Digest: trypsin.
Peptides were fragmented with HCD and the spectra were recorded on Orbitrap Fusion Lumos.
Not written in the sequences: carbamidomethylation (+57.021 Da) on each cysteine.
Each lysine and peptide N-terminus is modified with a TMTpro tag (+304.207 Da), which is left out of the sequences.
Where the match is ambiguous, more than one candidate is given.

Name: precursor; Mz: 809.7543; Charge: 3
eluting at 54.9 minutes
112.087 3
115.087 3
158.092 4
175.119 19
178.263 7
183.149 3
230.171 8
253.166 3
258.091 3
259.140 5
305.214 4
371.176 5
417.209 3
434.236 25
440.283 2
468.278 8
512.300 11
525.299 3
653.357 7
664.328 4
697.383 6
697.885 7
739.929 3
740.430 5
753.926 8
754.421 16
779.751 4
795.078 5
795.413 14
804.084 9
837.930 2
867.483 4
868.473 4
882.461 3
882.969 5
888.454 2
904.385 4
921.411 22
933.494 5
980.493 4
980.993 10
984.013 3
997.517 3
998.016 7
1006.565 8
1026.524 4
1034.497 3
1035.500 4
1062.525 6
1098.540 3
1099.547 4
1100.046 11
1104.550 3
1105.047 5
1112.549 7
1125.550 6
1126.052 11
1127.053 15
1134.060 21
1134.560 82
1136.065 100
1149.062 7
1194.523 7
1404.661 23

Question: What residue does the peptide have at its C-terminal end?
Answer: Arginine (R).

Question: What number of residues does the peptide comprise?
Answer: It has 18 residues.

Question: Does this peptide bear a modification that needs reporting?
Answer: None to report.

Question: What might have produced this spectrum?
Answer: YGQTLRPICLPCTEGTTR
Posterior probability: 99%
Runners-up: none

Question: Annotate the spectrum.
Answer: 434.236 y4 | 1404.661 y12 | 921.411 y8 | 175.119 y1 | 512.300 b6(2+) | 804.084 parent-17(3+) | 1006.565 b6-17 | 753.926 b10(2+) | 468.278 b1 | 1194.523 y10 | 697.885 b9(2+) iso1 | 998.016 b14(2+) iso1 | 653.357 b3 | 697.383 b9(2+) | 259.140 y2-17 | 371.176 int. PIC | 882.969 b12(2+) iso1 | 904.385 y8-17 | 305.214 intact tag | 158.092 y1-17 | 664.328 y6 | 980.493 y17(2+) | 867.483 b5 | 997.517 b14(2+) | 417.209 y4-17 | 882.461 b12(2+) | 112.087 imm. R-17 | 525.299 b2 | 1034.497 y9 | 440.283 a1

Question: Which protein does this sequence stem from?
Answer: Complement factor B (Cfb, P04186), residues 585 to 602; number of other genes with the same peptide: 1.